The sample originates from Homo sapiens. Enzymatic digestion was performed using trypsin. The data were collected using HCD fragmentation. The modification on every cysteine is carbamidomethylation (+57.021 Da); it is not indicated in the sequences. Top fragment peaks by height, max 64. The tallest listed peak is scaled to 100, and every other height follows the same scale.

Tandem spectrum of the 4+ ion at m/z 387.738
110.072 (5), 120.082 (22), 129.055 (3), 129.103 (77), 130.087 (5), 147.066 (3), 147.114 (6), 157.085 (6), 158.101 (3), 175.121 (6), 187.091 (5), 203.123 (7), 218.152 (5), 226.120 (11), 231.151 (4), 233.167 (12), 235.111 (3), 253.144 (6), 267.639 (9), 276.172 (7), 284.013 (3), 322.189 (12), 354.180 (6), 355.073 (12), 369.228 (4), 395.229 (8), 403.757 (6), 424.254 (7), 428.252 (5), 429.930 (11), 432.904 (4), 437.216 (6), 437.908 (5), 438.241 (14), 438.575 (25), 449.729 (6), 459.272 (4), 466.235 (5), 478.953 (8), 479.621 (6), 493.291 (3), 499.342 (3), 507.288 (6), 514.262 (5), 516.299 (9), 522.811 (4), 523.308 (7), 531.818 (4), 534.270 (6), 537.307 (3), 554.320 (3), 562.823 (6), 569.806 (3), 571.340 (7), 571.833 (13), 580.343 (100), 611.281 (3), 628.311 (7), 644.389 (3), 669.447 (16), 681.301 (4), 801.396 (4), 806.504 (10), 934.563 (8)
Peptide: LFKPQQHGIRPVK 0.99
Modified residues: none | Intensity explained: 59% | Protein's organism: Homo sapiens | Order not fixed by the main ion series: G8-I9, R10-V12
What each peak is: imm(H) at 110.072, imm(F) at 120.082, y1-H2O at 129.103, y1-NH3 at 130.087, y1 at 147.114, internal PQ at 226.120, a2 at 233.167, internal FK at 276.172, internal PQQ at 354.180, y7++ at 403.757, y11+++ at 429.930, y8-NH3++ at 459.272, y12+++ at 478.953, y4 at 499.342, b9-H2O++ at 516.299, y9-NH3++ at 523.308, y9++ at 531.818, y10-NH3++ at 571.833, y10++ at 580.343, y11++ at 644.389, y6 at 669.447, y7 at 806.504, y8 at 934.563